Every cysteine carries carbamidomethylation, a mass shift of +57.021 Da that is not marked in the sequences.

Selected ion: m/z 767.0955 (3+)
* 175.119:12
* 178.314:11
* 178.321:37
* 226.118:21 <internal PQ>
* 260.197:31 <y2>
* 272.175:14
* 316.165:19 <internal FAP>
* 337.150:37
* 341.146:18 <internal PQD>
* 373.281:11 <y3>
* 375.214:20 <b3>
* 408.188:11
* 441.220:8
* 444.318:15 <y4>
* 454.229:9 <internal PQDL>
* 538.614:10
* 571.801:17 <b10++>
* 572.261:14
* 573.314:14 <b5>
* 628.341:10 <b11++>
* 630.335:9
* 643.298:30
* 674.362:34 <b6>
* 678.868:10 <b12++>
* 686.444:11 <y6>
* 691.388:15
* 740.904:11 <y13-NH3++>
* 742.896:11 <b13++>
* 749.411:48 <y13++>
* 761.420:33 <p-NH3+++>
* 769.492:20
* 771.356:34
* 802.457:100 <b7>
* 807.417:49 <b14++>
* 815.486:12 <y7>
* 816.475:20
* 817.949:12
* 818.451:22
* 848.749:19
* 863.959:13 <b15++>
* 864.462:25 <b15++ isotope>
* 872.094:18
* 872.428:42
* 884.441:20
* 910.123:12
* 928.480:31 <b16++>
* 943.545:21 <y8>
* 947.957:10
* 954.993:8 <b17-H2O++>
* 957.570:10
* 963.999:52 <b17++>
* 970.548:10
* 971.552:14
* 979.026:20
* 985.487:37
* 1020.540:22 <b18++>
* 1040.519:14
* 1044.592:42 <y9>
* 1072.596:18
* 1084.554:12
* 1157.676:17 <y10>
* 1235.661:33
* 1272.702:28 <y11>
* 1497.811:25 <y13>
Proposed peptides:
#1 RFAPTTKPQDLTQEIEALLK	confident
Modifications: none
Chemical formula: C103H171N27O32
Precursor mass error: +2.7 ppm
Explained intensity: 57%
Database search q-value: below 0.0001
Precursor neutral mass: 2298.265 Da

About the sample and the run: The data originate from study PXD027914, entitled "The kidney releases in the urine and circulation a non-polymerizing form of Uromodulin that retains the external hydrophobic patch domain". The study asks whether a non-polymerizing form of uromodulin that keeps the external hydrophobic patch (THP+EHP) exists in urine and serum. Uromodulin was immunoprecipitated from human urine (after removing polymerizing THP) or from serum and digested with trypsin or chymotrypsin to map its C terminus by LC-MS/MS with different fragmentation modes. Conditions of this sample: organism: Homo sapiens; method: Orbitrap Fusion Lumos, trypsin digest, EThcD. Peptides were produced with trypsin as the protease. Fragment ions were generated by HCD.